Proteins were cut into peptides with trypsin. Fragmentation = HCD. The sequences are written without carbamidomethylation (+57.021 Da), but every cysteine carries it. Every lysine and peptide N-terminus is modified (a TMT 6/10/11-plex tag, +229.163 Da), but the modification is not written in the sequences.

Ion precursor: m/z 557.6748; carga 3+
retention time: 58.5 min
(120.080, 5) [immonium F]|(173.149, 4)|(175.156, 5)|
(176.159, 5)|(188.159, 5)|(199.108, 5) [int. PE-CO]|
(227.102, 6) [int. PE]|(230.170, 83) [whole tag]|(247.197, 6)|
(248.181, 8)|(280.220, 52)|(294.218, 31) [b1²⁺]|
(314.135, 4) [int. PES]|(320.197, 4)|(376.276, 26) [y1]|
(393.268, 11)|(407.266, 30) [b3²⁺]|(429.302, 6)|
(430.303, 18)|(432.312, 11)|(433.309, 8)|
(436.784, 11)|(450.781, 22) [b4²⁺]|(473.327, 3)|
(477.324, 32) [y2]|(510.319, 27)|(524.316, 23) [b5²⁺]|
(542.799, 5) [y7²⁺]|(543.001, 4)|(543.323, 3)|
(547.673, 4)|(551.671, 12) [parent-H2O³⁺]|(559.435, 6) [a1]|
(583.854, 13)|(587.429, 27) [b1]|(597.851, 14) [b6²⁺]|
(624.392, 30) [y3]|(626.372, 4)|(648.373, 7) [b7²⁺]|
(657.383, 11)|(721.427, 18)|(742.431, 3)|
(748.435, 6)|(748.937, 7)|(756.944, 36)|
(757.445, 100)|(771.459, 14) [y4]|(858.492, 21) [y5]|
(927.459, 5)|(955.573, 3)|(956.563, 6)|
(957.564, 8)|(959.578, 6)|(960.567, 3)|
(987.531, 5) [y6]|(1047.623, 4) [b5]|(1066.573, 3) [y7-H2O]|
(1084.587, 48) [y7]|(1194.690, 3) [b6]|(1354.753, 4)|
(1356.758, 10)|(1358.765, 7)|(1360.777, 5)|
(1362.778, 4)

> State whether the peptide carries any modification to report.
None.

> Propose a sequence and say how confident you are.
* KPESFFTK [0.99]